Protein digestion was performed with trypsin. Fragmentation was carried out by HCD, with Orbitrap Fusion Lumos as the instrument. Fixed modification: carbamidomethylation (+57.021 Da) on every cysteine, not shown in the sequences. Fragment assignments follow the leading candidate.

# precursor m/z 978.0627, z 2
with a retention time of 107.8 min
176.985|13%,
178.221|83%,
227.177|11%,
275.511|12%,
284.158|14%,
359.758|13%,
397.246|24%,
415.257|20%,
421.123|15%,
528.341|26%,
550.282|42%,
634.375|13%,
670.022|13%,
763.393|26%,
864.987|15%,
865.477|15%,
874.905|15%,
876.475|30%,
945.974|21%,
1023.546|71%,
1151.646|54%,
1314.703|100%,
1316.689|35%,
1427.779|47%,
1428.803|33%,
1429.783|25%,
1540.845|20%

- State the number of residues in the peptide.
  Number of residues: 16.

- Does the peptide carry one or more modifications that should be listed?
  No, nothing to report.

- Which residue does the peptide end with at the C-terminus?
  Arginine, i.e. R.

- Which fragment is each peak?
  550.282 (y4); 763.393 (y6 +NV); 876.475 (y7 +L); 1023.546 (y8 +F); 1151.646 (y9 +K); 1314.703 (y10 +Y); 1427.779 (y11 +I); 864.987 (y14 2+ +STL); 227.177 (b2 +LI); 415.257 (b4 +ST); 528.341 (b5 +L); 397.246 (b4-H2O)

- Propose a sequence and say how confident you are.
  LISTLIYKFLNVPMFR (0.99)

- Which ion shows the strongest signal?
  Peak m/z 1314.703 -> y10: the last 10 residues (YKFLNVPMFR), charge 1+.